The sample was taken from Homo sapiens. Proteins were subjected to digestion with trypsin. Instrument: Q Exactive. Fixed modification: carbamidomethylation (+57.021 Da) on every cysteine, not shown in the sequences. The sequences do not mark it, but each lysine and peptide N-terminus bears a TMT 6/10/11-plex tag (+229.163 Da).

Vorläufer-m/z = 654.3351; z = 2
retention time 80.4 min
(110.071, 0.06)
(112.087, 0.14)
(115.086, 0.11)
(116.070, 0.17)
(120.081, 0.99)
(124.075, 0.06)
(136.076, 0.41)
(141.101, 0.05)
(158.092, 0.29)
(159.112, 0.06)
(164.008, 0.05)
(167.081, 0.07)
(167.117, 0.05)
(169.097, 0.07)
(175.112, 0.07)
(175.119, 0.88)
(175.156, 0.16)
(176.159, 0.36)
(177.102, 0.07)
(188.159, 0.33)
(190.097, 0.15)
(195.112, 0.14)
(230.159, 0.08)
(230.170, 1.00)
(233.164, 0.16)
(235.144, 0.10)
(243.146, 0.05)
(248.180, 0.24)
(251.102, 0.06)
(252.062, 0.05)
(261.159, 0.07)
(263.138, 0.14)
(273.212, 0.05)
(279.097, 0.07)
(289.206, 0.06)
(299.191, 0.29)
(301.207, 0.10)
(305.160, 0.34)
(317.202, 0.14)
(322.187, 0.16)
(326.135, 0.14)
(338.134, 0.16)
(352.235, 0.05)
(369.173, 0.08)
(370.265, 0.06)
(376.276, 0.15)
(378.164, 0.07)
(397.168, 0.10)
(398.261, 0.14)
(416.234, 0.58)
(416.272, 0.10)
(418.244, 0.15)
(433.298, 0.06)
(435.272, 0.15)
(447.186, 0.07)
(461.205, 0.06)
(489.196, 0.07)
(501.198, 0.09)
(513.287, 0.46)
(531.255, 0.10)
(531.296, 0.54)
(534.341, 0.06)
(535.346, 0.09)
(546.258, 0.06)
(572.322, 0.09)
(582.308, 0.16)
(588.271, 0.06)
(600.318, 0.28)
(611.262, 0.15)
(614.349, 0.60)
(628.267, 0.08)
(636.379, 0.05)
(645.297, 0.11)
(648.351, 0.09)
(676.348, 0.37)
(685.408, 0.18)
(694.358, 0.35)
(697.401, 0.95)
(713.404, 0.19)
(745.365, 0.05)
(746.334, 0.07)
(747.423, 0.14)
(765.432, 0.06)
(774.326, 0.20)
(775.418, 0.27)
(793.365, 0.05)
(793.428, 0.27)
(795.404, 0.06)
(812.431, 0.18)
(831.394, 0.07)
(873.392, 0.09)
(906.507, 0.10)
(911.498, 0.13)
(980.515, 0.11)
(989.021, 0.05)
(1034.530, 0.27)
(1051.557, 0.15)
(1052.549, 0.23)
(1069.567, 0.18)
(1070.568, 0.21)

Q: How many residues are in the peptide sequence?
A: Residues: 8.

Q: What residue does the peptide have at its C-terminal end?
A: R, arginine.

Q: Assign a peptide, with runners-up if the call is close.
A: S[Phospho]VDYVLFR (99%)

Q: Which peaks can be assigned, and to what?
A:
ion	m/z
y1	175.119
y2	322.187
y3	435.272
y4	534.341
y5	697.401
y6	812.431
y7	911.498
b1	397.168
b3	611.262
b4	774.326
b5	873.392
y1-17	158.092
y2-17	305.160
y3-17	418.244
y6-17	795.404
b2-98	398.261
b3-98	513.287
b4-98	676.348
b5-98	775.418
a1	369.173
a4	746.334
int(VDY)	378.164
Imm-R-17	112.087
Imm-F	120.081
Imm-Y	136.076
cleaved tag	230.170